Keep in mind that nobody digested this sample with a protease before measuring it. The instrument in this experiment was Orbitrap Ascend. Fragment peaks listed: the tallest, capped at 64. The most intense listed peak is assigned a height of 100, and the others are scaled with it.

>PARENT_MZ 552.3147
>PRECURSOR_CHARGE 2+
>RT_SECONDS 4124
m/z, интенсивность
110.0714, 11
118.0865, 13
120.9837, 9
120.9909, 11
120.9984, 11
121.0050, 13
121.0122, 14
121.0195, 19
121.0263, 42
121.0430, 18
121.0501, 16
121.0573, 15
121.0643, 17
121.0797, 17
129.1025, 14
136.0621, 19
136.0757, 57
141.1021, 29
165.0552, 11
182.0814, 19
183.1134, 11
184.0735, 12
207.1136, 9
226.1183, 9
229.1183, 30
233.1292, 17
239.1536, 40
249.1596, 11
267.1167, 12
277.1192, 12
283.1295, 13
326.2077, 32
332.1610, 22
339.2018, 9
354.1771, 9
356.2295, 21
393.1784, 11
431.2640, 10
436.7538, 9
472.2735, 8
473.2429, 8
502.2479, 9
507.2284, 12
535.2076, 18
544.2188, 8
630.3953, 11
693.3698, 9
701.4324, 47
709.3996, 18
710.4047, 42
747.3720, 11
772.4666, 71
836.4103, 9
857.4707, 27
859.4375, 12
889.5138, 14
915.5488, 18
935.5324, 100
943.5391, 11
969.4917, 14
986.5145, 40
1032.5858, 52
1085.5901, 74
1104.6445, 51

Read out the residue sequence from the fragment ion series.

The precursor is at m/z 552.3147, its charge is 2+, and its neutral mass is 1102.615 Da.

y series, read from the C-terminus, beginning at water plus a proton (19.018):
y? 630.3953: +611.3775 = a gap (residues unknown)
y? 701.4324: +71.0371 = A
y? 772.4666: +71.0342 = A
y? 935.5324: +163.0658 = Y
y? 1032.5858: +97.0534 = P
From the last y ion to the intact peptide (MH+): 71.04 = A

b series, N-terminal end first, starting from the mass of a proton (1.007):
b? 332.1610: +331.1537 = a gap (residues unknown)
b? 943.5391: +611.3781 = a gap (residues unknown)
Gap from the last b ion to MH+ - H2O: 142.07 = perhaps A + A

The complement of y 630.3953 lies 469.30 from b 943.5391: a gap (residues unknown)

What the steps support is APYAA<gap 469.30><gap 142.07>; they leave the rest open.

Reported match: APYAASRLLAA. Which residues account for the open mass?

SRLL accounts for the 469.30 gap (calc. 469.301).
AA accounts for the 142.07 gap (calc. 142.074).
Whole peptide: calculated 1102.613 Da, measured 1102.615.

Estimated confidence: confident, 99%
Assignments:
- 630.3953: y6+
- 701.4324: y7+
- 772.4666: y8+
- 935.5324: y9+
- 1032.5858: y10+
- 332.1610: b3+
- 943.5391: b9+
- 472.2735: b9++
- 141.1021: a2+
- 915.5488: a9+
- 393.1784: int(YAAS)
- 136.0757: Y immonium